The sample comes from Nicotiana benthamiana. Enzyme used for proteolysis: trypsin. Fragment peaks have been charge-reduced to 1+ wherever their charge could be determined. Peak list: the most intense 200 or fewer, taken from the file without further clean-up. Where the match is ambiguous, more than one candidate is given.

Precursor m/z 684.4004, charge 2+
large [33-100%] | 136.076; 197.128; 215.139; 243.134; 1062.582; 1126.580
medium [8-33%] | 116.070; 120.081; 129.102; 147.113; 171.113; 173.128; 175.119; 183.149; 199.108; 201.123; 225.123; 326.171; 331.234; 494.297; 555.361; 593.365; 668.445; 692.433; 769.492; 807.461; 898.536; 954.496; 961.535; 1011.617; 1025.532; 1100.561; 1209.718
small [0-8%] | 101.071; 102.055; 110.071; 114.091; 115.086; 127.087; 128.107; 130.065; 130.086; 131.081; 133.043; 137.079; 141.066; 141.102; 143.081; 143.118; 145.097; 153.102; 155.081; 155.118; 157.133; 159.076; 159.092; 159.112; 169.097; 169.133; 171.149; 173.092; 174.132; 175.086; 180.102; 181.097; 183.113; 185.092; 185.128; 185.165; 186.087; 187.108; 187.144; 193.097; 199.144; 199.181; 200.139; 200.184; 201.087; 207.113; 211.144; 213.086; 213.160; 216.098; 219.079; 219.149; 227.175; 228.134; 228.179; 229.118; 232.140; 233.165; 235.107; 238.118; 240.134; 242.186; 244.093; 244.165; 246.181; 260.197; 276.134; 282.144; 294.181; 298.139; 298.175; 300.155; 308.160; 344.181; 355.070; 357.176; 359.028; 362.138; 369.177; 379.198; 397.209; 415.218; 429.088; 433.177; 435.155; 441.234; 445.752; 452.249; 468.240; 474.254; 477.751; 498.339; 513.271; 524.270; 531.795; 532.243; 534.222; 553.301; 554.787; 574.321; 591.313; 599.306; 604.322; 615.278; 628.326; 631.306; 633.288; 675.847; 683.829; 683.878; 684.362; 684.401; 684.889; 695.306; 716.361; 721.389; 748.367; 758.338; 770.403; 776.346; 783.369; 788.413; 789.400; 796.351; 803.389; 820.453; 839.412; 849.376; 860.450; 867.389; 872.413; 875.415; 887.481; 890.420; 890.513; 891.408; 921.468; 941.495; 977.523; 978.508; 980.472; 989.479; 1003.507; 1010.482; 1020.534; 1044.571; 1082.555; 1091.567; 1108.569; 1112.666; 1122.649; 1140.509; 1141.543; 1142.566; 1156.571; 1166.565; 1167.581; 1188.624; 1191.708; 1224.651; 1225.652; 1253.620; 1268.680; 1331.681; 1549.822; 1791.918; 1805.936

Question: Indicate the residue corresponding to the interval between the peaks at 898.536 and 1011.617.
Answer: The spacing of 113.081 matches leucine or isoleucine (L/I), whose residue mass is 113.084.

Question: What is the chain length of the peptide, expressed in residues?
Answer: Residue count: 13.

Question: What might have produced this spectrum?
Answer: ASPTLETIGPLIR
ID confidence: secure, 99%
Alternative assignments: none

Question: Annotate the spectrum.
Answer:
m/z 102.055: imm E
m/z 131.081: a2
m/z 141.066: b2-H2O
m/z 159.076: b2
m/z 175.119: y1
m/z 228.134: a3
m/z 238.118: b3-H2O
m/z 357.176: b4
m/z 452.249: b5-H2O
m/z 498.339: y4
m/z 555.361: y5
m/z 599.306: b6
m/z 668.445: y6
m/z 684.401: p++
m/z 769.492: y7
m/z 898.536: y8
m/z 1011.617: y9
m/z 1062.582: b11-H2O
m/z 1112.666: y10
m/z 1191.708: y11-H2O
m/z 1209.718: y11

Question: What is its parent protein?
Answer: Uncharacterized protein LOC104236980 (LOC104236980, A0A1U7XS78, Nicotiana sylvestris), residues 192 to 204 (not unique: other genes encoding it, 2).

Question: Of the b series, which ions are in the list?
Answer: b2, b4 and b6.

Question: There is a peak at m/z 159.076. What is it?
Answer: The m/z 159.076 peak is b2, meaning the first 2 residues (AS), charge 1+.